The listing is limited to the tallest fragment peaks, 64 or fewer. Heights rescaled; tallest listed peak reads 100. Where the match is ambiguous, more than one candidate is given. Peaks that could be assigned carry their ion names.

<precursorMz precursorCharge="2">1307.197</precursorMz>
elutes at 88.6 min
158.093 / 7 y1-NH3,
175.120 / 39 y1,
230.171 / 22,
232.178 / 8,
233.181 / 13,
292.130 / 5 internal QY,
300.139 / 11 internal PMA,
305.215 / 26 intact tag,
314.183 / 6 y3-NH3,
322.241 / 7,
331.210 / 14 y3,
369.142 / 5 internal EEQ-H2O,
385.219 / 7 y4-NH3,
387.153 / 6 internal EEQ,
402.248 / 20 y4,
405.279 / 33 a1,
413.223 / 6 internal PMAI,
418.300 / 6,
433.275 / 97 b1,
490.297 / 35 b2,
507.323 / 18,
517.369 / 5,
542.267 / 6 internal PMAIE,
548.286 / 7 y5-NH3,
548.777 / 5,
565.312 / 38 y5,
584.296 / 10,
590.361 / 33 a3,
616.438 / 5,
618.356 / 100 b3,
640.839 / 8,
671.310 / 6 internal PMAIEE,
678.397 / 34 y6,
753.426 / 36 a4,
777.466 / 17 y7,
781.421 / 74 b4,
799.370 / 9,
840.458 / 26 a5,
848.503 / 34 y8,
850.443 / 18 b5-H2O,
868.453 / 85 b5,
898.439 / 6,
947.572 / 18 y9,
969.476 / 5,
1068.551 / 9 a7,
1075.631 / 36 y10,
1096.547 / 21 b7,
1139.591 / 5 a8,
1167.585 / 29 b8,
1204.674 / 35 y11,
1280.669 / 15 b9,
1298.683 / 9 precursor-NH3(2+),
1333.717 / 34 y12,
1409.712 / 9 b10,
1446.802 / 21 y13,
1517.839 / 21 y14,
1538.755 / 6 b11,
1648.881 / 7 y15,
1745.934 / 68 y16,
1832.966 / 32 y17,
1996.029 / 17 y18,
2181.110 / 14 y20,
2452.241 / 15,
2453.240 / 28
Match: [TMTpro]-QGQYSPMAIEEQVAVIYAGVR (0.99)
Molecular formula: C110[13C]7H186N28[15N]2O35S; Theoretical neutral mass: 2612.3593 Da; Bond coverage: 19 of 20; Organism: Mus musculus; Order not fixed by the main ion series: G19-V20

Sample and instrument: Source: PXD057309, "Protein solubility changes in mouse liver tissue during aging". The sample analysed here came from Mus musculus. The protein sample was treated with trypsin for digestion. Spectra from Orbitrap Exploris 480, fragmentation method HCD.